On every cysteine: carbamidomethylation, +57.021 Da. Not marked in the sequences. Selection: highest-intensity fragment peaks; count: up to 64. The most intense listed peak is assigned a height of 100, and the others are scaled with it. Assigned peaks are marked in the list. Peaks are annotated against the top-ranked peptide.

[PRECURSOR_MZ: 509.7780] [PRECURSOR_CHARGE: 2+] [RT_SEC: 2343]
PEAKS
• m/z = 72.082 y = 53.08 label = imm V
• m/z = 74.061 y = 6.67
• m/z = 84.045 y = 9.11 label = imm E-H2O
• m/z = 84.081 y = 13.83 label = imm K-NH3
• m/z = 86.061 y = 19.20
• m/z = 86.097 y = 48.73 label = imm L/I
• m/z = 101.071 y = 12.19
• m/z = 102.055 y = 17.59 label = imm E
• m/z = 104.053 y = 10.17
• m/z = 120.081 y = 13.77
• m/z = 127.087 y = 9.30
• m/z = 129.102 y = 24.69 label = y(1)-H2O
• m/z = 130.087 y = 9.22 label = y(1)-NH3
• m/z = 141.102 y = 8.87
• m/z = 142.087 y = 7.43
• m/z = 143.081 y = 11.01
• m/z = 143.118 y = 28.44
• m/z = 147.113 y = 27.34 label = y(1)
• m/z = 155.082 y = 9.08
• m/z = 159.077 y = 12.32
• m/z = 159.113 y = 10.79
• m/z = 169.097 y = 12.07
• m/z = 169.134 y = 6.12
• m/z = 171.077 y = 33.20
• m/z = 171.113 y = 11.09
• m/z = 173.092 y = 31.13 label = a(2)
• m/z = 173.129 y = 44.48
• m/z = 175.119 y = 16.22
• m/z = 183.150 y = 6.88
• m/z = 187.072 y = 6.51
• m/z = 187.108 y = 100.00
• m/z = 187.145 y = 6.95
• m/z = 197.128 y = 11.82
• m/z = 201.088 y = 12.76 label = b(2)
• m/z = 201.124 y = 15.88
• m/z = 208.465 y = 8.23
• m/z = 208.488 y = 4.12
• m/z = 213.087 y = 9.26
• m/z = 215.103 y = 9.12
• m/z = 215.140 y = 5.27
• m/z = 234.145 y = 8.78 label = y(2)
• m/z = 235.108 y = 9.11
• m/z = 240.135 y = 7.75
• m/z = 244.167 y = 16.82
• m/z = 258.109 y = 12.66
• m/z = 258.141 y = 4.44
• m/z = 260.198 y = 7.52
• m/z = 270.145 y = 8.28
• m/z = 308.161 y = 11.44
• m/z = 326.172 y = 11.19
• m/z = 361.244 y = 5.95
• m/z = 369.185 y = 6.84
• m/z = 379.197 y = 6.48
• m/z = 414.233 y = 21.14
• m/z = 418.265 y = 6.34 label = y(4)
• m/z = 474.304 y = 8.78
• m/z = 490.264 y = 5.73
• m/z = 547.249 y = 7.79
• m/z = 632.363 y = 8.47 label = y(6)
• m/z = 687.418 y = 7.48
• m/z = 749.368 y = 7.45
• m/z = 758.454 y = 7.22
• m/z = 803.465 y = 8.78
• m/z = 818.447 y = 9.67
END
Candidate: AESVVDALSK
Estimated probability: 0.98
Mods: none; Chemical formula: C43H75N11O17; Intensity explained: 29%; Cleavages seen: 5 of 9; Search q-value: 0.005; Protein: Saccharopine dehydrogenase (NAD(+), L-glutamate-forming) (AASS, A0ABI7W0N0); Protein positions: 884-893; Taxon: Felis catus; Order not fixed by the main ion series: A1-E2, S3-V4, V5-D6, A7-L8

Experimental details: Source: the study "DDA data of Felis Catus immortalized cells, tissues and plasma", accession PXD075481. In terms of species, the sample is from Felis catus. Sample conditions: material: brain tissue; health: healthy. The peptides result from digestion with trypsin. These are HCD spectra acquired on Q Exactive HF.